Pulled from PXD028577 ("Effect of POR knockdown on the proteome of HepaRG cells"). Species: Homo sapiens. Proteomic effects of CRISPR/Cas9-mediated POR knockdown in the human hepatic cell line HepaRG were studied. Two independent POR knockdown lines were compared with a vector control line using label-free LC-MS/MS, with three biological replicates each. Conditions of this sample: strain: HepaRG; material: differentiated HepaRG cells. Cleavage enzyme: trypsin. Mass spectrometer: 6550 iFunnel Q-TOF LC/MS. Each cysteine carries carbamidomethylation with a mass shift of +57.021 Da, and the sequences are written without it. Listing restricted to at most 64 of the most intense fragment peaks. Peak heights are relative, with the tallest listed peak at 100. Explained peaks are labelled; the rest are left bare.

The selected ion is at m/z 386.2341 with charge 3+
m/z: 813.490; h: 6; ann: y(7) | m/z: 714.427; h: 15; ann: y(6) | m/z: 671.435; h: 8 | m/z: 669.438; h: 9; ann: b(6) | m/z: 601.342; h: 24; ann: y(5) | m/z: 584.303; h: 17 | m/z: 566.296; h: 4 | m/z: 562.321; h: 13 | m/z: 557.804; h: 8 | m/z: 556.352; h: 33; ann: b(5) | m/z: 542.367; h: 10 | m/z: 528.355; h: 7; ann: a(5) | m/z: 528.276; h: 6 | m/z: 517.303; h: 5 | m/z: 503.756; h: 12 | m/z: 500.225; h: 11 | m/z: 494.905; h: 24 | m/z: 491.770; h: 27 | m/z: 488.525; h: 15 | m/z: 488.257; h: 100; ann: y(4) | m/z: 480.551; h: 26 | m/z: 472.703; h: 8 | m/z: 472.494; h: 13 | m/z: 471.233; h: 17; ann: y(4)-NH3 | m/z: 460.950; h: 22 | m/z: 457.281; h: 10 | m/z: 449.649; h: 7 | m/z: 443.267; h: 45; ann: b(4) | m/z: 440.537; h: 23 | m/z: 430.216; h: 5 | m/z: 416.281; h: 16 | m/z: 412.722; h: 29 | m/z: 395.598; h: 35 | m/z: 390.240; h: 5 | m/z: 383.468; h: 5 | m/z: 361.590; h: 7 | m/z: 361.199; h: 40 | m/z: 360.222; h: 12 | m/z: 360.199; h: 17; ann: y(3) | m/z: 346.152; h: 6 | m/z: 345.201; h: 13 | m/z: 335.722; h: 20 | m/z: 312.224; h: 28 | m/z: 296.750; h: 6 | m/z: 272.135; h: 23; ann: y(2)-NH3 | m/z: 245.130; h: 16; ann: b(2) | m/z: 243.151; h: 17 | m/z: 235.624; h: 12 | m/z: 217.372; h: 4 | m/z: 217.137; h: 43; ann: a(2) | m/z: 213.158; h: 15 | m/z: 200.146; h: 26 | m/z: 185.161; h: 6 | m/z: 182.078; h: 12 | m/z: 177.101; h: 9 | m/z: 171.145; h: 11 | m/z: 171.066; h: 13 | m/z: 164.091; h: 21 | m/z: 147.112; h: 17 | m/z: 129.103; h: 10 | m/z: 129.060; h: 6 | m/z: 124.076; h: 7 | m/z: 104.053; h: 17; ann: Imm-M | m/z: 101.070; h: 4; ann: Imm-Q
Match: MLVVLLQANR, probability 0.99
Modifications: none
Theoretical neutral mass: 1155.6798 Da
Mass error: +0.6 ppm
Share of listed intensity explained: 36%
From protein: Annexin A5 (ANXA5, P08758)
Residues: 152-161
Measured neutral mass: 1155.680 Da
Residues whose order the peaks leave open: M1-L2, A8-R10